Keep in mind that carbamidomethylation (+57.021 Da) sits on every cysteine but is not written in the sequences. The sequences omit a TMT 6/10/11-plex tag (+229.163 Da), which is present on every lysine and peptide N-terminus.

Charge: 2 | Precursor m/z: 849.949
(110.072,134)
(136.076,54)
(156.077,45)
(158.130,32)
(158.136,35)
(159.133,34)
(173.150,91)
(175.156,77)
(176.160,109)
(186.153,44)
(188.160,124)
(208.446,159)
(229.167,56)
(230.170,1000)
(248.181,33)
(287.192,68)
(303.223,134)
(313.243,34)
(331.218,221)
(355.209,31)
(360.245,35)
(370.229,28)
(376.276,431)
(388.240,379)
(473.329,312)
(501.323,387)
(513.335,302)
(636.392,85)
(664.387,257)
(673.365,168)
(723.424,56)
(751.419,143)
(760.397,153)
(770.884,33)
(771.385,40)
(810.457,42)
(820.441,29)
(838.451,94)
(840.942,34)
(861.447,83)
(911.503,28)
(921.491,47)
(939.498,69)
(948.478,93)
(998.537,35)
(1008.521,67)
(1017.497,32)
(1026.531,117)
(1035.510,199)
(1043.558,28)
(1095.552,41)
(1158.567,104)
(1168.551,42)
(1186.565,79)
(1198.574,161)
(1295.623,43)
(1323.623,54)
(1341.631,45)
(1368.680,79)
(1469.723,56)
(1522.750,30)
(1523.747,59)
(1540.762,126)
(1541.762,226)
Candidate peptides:
1. TGIYSSTSCHK (confidence 99%)
Bonds covered: 10 of 10; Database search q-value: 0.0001; Protein: Pro-cathepsin H (CTSH, P09668); Position in protein: 264-274; Measured neutral mass: 1697.883 Da
What each peak is:
376.276  y1
513.335  y2
673.365  y3
760.397  y4
861.447  y5
948.478  y6
1035.510  y7
1198.574  y8
1368.680  y10
331.218  b1
388.240  b2
501.323  b3
664.387  b4
751.419  b5
838.451  b6
939.498  b7
1026.531  b8
1186.565  b9
1323.623  b10
1017.497  y7-H2O
370.229  b2-H2O
820.441  b6-H2O
921.491  b7-H2O
1008.521  b8-H2O
1168.551  b9-H2O
303.223  a1
360.245  a2
473.329  a3
636.392  a4
723.424  a5
810.457  a6
911.503  a7
998.537  a8
1158.567  a9
1295.623  a10
840.942  precursor-H2O^2+
110.072  immonium H
136.076  immonium Y
230.170  whole tag

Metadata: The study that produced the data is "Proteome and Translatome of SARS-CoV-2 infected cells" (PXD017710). Species: Homo sapiens. Sample details: run type: fraction series; material: cells; fraction: 8. The digesting enzyme was trypsin. The fragmentation method was HCD, and the measurements were made on Q Exactive HF.